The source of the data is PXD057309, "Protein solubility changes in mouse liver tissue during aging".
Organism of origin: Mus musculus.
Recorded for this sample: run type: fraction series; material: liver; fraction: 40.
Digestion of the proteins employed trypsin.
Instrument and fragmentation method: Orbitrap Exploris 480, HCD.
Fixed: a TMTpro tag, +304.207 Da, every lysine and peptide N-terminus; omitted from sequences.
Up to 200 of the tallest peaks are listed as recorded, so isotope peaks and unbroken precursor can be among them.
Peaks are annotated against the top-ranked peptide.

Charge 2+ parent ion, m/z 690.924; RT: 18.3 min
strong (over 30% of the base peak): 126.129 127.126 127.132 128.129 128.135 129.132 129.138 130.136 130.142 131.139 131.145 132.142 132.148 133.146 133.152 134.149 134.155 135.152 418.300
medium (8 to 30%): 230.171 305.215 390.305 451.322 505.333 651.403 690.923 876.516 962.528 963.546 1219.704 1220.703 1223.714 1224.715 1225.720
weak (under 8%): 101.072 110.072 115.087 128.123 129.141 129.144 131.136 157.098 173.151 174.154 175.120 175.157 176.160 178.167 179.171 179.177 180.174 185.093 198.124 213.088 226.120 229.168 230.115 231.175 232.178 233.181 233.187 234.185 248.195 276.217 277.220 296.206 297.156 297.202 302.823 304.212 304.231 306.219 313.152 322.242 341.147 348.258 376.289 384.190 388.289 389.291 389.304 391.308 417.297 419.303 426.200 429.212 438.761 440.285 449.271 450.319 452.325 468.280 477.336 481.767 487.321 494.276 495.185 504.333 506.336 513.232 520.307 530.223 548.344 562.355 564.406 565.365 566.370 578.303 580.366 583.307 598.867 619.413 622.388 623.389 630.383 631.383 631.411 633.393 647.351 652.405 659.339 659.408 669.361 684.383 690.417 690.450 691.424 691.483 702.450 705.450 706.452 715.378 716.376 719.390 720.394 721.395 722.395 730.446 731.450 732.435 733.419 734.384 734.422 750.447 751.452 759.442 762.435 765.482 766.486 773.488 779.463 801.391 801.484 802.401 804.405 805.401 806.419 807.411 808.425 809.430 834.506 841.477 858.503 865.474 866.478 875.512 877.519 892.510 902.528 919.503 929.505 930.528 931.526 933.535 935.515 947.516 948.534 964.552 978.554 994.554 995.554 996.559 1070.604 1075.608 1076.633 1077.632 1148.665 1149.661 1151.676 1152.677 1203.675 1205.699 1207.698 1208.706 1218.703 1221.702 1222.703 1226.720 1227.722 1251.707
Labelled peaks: [(451.322, "y1"), (580.366, "y2"), (651.403, "y3"), (779.463, "y4"), (876.516, "y5"), (438.761, "y5²⁺"), (963.546, "y6"), (418.300, "b1"), (505.333, "b2"), (730.446, "b4"), (801.484, "b5"), (930.528, "b6"), (562.355, "y2-H2O"), (633.393, "y3-H2O"), (762.435, "y4-NH3"), (858.503, "y5-H2O"), (487.321, "b2-H2O"), (390.305, "a1"), (477.336, "a2"), (702.450, "a4"), (773.488, "a5"), (902.528, "a6"), (690.923, "parent²⁺"), (157.098, "int(SP-CO)"), (185.093, "int(SP)"), (198.124, "int(PQ-CO)"), (226.120, "int(PQ)"), (297.156, "int(PQA)"), (313.152, "int(SPQ)"), (384.190, "int(SPQA)"), (426.200, "int(PQAE)"), (101.072, "imm. Q"), (305.215, "intact tag"), (126.129, "reporter ion"), (127.126, "reporter ion"), (127.132, "reporter ion"), (128.123, "reporter ion"), (128.129, "reporter ion"), (128.135, "reporter ion"), (129.132, "reporter ion"), (129.138, "reporter ion"), (129.141, "reporter ion"), (129.144, "reporter ion"), (130.136, "reporter ion"), (130.142, "reporter ion"), (131.136, "reporter ion"), (131.139, "reporter ion"), (131.145, "reporter ion"), (132.142, "reporter ion"), (132.148, "reporter ion"), (133.146, "reporter ion"), (133.152, "reporter ion"), (134.149, "reporter ion"), (134.155, "reporter ion"), (135.152, "reporter ion"), (306.219, "intact tag 13C"), (391.308, "a1 13C"), (419.303, "b1 13C"), (452.325, "y1 13C"), (506.336, "b2 13C"), (652.405, "y3 13C"), (691.424, "parent²⁺ 13C"), (731.450, "b4 13C"), (877.519, "y5 13C"), (931.526, "b6 13C"), (964.552, "y6 13C")]
Shortlist:
1. ISPQAEK (confidence 99%)
Molecular formula: C49[13C]14H107N11[15N]4O18
Calculated mass: 1379.8270 Da
Protein: Lecithin retinol acyltransferase (Lrat, Q9JI60)
Position in protein: 174-180
Protein's organism: Mus musculus
Observed mass: 1379.833 Da
Probably mixed in: LPDQGNK (2+, m/z 690.41): y2 565.365, y3 622.388, b3 630.383, y4 750.447, y5 865.474, b6 929.505, y6 962.528